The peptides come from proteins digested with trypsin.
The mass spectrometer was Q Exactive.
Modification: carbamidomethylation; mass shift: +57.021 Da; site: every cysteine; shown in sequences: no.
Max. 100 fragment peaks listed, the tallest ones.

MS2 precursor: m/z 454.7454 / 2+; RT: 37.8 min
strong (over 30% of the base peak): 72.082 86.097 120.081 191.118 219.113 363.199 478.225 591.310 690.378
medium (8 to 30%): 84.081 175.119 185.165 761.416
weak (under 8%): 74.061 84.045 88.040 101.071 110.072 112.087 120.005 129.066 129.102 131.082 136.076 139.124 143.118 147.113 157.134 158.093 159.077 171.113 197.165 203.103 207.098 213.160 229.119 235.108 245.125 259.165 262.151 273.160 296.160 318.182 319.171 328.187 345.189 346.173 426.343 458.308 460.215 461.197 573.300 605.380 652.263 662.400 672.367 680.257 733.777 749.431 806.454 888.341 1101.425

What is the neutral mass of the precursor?
Subtract 1.00728 from the m/z and multiply the result by 2: 907.476 Da.

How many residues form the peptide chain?
Residue count: 8.

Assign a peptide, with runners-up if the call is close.
1. FAVIDTSR: 0.99

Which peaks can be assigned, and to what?
immonium V (72.082), immonium T (74.061), immonium L/I (86.097), immonium D (88.040), immonium R-17 (112.087), immonium F (120.081), int(AV-28) (143.118), y1-17 (158.093), int(AV) (171.113), y1 (175.119), int(VI-28) (185.165), a2 (191.118), int(VI) (213.160), b2 (219.113), int(ID) (229.119), y2-17 (245.125), y2 (262.151), y5^2 (296.160), b3 (318.182), int(VID) (328.187), y3-18 (345.189), y3-17 (346.173), y3 (363.199), y4-18 (460.215), y4-17 (461.197), y4 (478.225), y5-18 (573.300), y5 (591.310), y6-18 (672.367), y6 (690.378), y7 (761.416)
Another precursor seems to contribute: TGSGFAIVR/2 at m/z 454.25, with b2 (159.077), y4 (458.308), y5 (605.380), y6 (662.400), y7 (749.431), y8 (806.454)